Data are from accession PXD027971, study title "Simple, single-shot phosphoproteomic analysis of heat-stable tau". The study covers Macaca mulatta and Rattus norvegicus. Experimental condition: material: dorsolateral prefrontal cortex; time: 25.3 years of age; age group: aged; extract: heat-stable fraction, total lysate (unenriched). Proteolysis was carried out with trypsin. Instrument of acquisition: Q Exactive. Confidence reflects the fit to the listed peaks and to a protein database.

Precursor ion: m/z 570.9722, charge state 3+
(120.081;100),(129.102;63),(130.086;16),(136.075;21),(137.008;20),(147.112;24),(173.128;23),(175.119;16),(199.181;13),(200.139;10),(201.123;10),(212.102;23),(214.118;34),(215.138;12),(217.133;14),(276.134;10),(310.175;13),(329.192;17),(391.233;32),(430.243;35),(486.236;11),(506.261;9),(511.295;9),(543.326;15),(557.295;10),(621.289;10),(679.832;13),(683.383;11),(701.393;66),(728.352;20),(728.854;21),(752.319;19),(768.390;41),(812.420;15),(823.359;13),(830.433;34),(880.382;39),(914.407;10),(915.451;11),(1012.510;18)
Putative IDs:
1) VNIETPNLEGTLTGPR	99%
Molecular formula: C73H123N21O26 | Monoisotopic mass: 1709.8948 Da | Error: -0.0 ppm | Matched intensity: 34% | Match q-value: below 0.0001 | Source protein: AHNAK nucleoprotein (AHNAK, A0A5F7ZZ82) | Protein's organism: Macaca mulatta | Measured neutral mass: 1709.895 Da
Fragment matches:
175.119	y1
214.118	b2
310.175	b3-NH3
329.192	y3
430.243	y4
543.326	y5
557.295	b5
683.383	y7-H2O
701.393	y7
768.390	b7
812.420	y8-H2O
830.433	y8
Likely interfering peptide: GGFGAMDDPFK/2 at m/z 571.25, with y1 147.112, y3 391.233, y4 506.261, y5 621.289, y8 880.382